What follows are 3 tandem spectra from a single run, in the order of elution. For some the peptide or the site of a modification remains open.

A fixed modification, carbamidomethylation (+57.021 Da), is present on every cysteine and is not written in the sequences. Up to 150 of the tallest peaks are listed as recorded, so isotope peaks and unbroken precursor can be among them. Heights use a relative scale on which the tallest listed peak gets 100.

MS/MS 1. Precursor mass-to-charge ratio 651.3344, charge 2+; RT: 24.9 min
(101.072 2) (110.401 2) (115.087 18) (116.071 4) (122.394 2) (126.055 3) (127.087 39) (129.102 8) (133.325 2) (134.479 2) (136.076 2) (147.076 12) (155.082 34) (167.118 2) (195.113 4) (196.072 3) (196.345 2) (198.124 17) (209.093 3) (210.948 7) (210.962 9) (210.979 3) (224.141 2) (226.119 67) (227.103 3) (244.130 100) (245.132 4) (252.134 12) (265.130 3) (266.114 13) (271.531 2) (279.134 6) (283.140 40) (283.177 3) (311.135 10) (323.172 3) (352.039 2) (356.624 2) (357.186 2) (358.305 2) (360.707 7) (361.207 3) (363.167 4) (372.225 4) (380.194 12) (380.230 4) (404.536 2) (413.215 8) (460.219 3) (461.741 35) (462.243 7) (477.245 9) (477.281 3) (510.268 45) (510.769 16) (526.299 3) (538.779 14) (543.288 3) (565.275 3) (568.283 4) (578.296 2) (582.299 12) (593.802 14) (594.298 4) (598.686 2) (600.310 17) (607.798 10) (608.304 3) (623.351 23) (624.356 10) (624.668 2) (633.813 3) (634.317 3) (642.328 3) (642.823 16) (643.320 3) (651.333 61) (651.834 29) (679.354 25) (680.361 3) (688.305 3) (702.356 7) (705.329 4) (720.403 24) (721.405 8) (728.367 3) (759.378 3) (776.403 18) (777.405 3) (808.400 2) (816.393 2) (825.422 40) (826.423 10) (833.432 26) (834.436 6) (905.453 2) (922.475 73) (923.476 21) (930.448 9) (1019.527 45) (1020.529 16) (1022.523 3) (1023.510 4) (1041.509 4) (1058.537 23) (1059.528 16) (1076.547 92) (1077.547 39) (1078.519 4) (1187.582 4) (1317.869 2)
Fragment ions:
y1	147.076
y2	244.130
y3	372.225
y5	543.288
y6	600.310
y7	728.367
y8	825.422
y8++	413.215
y9	922.475
y9++	461.741
y10	1019.527
y10++	510.268
y11	1076.547
y11++	538.779
b2	226.119
b3	283.140
b4	380.194
b5	477.245
b7	702.356
b8	759.378
b9	816.393
b10	930.448
b11	1058.537
b12++	578.296
y2-NH3	227.103
y8-NH3	808.400
y9-NH3	905.453
y12-NH3	1187.582
b2-NH3	209.093
b3-H2O	265.130
b3-NH3	266.114
b4-NH3	363.167
b5-NH3	460.219
b11-NH3	1041.509
a2	198.124
precursor-H2O++	642.328
precursor-NH3++	642.823
precursor++	651.333
internal GP-CO	127.087
internal GP	155.082
internal PP-CO	167.118
internal PP	195.113
internal GPP	252.134
internal PPQ	323.172
internal GGNK	357.186
internal PQGGNK	582.299
imm(Q)	101.072
y2 iso1	245.132
y9++ iso1	462.243
y10++ iso1	510.769
precursor-NH3++ iso1	643.320
precursor++ iso1	651.834
y8 iso1	826.423
y9 iso1	923.476
y10 iso1	1020.529
y11 iso1	1077.547
Sequence: PQGPPPQGGNKPQ
Confidence in the match: 99%
Molecular formula: C56H88N18O18
Mass error: +1.4 ppm
Share of listed intensity explained: 75%
Bond coverage: 11 of 12
Stretches of unproven order: P1-Q2

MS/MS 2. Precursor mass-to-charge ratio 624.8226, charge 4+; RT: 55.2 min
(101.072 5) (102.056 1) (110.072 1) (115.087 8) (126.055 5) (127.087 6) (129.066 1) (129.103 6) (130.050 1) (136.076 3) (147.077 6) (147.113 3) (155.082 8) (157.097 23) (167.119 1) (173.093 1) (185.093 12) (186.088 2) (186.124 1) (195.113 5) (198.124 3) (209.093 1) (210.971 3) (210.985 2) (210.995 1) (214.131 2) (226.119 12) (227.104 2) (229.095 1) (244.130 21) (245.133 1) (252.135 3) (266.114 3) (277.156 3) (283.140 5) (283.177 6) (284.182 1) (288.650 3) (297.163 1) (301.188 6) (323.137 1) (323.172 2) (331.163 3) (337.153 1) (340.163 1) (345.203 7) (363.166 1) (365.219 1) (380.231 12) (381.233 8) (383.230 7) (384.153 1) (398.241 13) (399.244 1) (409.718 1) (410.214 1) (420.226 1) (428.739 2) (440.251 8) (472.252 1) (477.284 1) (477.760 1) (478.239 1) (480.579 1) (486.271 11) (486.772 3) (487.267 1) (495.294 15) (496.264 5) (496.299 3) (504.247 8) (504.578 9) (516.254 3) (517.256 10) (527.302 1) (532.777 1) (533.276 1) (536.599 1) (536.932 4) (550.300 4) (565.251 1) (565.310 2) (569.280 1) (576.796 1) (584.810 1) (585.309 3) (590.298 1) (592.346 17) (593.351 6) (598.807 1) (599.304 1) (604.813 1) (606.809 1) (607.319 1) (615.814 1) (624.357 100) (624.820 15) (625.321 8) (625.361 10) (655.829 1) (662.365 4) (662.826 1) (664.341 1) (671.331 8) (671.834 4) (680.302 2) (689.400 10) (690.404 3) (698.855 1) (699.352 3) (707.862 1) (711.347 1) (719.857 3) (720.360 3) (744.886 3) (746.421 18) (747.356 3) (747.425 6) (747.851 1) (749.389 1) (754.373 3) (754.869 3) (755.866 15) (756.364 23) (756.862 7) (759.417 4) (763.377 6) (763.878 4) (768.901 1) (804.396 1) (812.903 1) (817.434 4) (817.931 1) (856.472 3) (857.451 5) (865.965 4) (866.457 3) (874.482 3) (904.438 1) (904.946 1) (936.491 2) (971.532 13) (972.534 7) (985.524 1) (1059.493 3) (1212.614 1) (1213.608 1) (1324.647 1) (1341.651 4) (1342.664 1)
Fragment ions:
y1	147.113
y3	301.188
y4	398.241
y5	495.294
y6	592.346
y7	689.400
y7++	345.203
y8	746.421
y9	874.482
y10	971.532
y10++	486.271
y11++	550.300
y12++	607.319
y14++	664.341
b2	185.093
b12++	585.309
b15++	699.352
b16++	763.377
b19++	904.438
y1-H2O	129.103
y2-H2O	186.124
y3-H2O	283.177
y4-H2O	380.231
y9-NH3	857.451
y10-NH3++	477.760
y12-NH3++	598.807
y14-NH3++	655.829
y15-NH3++	719.857
b13-H2O++	604.813
b16-H2O++	754.373
b16-NH3++	754.869
a2	157.097
precursor++++	624.820
internal GGN	229.095
internal PPG	252.135
internal PQG	283.140
internal PPQ	323.172
internal NQP	340.163
internal PPPQ	420.226
internal PPGKP	477.284
imm(Q)	101.072
y3-H2O iso1	284.182
y4 iso1	399.244
y10++ iso1	486.772
y5 iso1	496.299
y6 iso1	593.351
y12-NH3++ iso1	599.304
y7 iso1	690.404
y15-NH3++ iso1	720.360
y8 iso1	747.425
b16++ iso1	763.878
b19++ iso1	904.946
y10 iso1	972.534
Sequence: SPPGKPQ(deam)GPPPQGGNQPQGPPPPPGK
Confidence in the match: 40%
Also possible: SPPGKPQGPPPQ(deam)GGNQPQGPPPPPGK, 35%; SPPGKPQGPPPQGGN(deam)QPQGPPPPPGK, 15%

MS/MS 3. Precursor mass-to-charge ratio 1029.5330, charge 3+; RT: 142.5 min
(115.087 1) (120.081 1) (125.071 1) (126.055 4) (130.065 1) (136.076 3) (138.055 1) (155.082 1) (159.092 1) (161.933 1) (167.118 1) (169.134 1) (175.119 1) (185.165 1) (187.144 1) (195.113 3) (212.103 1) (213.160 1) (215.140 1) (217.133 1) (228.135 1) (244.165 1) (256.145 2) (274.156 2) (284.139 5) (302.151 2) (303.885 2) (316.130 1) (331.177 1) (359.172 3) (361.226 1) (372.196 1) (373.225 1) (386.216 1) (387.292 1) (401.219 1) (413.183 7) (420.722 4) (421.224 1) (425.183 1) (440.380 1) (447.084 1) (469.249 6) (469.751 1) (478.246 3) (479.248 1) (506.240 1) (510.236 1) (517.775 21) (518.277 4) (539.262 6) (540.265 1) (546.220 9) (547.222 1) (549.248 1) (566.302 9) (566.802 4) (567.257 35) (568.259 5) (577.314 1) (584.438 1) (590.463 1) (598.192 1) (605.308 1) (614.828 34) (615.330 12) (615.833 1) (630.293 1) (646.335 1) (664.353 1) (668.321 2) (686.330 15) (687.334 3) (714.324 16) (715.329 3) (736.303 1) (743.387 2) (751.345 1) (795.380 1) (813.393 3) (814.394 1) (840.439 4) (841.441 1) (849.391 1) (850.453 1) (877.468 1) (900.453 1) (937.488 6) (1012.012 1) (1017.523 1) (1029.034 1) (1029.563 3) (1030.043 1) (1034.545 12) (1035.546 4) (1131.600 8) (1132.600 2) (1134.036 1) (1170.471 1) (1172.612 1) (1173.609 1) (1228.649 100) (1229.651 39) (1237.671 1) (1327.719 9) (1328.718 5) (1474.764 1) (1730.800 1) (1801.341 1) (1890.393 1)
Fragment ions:
y1	175.119
y4	386.216
y6	646.335
y7	743.387
y7++	372.196
y8	840.439
y8++	420.722
y9	937.488
y9++	469.249
y10	1034.545
y10++	517.775
y11	1131.600
y11++	566.302
y12	1228.649
y12++	614.828
y13	1327.719
y10-NH3	1017.523
internal PG	155.082
internal PP-CO	167.118
internal PP	195.113
internal GPG	212.103
internal PFG	302.151
internal FGPG	359.172
internal PGFV	401.219
imm(F)	120.081
imm(Y)	136.076
y8++ iso1	421.224
y9++ iso1	469.751
y10++ iso1	518.277
y11++ iso1	566.802
y12++ iso1	615.330
y12++ iso2	615.833
y8 iso1	841.441
y10 iso1	1035.546
y11 iso1	1132.600
y12 iso1	1229.651
y13 iso1	1328.718
Sequence: (ac)-PYPPGPLAPPQPFGPGFVPPPPPPPYGPGR
Confidence in the match: 90%
Molecular formula: C153H212N34O35
Mass error: -2.7 ppm
Share of listed intensity explained: 65%
Bond coverage: 10 of 29
Stretches of unproven order: P1-F17, P25-Y26, G27-G29

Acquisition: Sampled organism(s): Homo sapiens. Conditions of this sample: material: stimulated saliva; extract: LysC and trypsin digest; method: nano-LC C18 reversed phase, Q Exactive HF, top12 DDA HCD. Fragmentation was carried out by HCD.